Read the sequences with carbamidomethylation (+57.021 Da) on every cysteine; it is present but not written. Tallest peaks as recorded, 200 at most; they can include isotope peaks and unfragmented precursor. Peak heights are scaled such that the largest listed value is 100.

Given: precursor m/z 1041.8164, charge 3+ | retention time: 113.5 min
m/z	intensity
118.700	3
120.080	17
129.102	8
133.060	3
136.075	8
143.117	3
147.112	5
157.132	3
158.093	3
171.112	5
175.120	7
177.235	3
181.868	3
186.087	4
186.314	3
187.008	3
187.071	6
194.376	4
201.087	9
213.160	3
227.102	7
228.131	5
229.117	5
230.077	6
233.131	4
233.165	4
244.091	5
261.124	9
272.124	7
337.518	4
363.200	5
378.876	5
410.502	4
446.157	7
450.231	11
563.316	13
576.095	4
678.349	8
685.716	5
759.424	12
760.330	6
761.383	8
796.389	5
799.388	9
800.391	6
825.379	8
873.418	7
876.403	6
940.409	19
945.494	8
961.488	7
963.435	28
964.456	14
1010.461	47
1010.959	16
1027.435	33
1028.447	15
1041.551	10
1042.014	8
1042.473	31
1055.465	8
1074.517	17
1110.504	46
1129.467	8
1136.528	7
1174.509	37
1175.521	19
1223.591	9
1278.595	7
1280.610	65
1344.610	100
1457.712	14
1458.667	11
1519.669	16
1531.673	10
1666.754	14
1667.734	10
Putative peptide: KVETSTLGEESENDFIGLFSDM[Oxidation]DLSSTR
Match probability: 0.99
Runners-up: nothing close
Modified residues: oxidation on M22
Calculated monoisotopic mass: 3122.4238 Da
Matched intensity: 61%
Backbone bonds with an ion: 15 of 27
Observed mass: 3122.427 Da
Order not shown by the fragments: K1-L7, G8-E9, S11-D14, G17-L18, S26-T27
Peak labels:
y1	175.12
y3	363.20
y4	450.23
y5	563.32
y6	678.35
y7	825.38
y8	940.41
y9	1027.44
y10	1174.51
y12	1344.61
y13	1457.71
b7	759.42
b9	945.49
b10	1074.52
b14	1519.67
b14++	760.33
b15	1666.75
y1-NH3	158.09
y7-CH4SO	761.38
y8-CH4SO	876.40
y9-CH4SO	963.44
y10-CH4SO	1110.50
y11-CH4SO	1223.59
y12-CH4SO	1280.61
internal LG-CO	143.12
internal LG	171.11
internal GE	187.07
internal VE	229.12
internal ND	230.08
immonium F	120.08
y9 iso1	1028.45
y10 iso1	1175.52

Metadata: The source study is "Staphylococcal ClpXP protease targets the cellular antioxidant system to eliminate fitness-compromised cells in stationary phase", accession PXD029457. Biological source: Staphylococcus aureus. The proteins underwent trypsin digestion. The instrument was Orbitrap Fusion Lumos.